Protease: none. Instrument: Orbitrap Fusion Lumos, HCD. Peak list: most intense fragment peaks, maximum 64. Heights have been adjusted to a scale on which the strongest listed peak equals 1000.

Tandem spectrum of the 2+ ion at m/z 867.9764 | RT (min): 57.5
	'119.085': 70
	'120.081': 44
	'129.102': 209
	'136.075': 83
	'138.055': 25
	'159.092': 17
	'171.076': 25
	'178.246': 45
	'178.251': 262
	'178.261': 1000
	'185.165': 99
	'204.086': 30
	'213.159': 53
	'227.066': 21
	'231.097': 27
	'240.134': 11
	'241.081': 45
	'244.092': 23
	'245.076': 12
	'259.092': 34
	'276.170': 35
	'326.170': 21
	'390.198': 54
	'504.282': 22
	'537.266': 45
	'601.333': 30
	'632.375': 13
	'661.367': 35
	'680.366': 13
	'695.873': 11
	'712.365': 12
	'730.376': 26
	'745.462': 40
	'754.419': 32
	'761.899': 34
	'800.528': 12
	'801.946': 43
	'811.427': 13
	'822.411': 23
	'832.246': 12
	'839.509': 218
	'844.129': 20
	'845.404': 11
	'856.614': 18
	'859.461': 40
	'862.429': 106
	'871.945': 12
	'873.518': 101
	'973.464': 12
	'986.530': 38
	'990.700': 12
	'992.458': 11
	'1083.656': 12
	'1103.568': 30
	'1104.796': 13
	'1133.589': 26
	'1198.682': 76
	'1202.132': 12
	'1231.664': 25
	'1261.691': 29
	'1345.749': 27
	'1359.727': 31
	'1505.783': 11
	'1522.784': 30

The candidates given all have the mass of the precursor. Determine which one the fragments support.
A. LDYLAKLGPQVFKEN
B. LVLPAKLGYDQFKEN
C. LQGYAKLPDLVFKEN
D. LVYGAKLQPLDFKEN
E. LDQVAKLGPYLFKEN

LVYGAKLQPLDFKEN (D). Match counts for b and y ions: 6 for A, 9 for B, 8 for C, 19 for D and 6 for E.

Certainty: confident, 99%
Explained peaks:
y7: 862.429
b8: 873.518
a2: 185.165
imm Y: 136.075
b11: 1198.682
y3: 390.198
b2: 213.159
y4: 537.266
imm F: 120.081
b14++: 801.946
b7: 745.462
parent-NH3++: 859.461
y13++: 761.899
y12: 1359.727
internal PLDFK: 601.333
y9: 1103.568
y13: 1522.784
b12: 1345.749
internal PLDFKE: 730.376
y10: 1231.664
y2-H2O: 244.092
b5: 504.282
internal PLD: 326.170
b6: 632.375
y12++: 680.366
y14++: 811.427
y2-NH3: 245.076
y8-NH3: 973.464
b10: 1083.656
y7-NH3: 845.404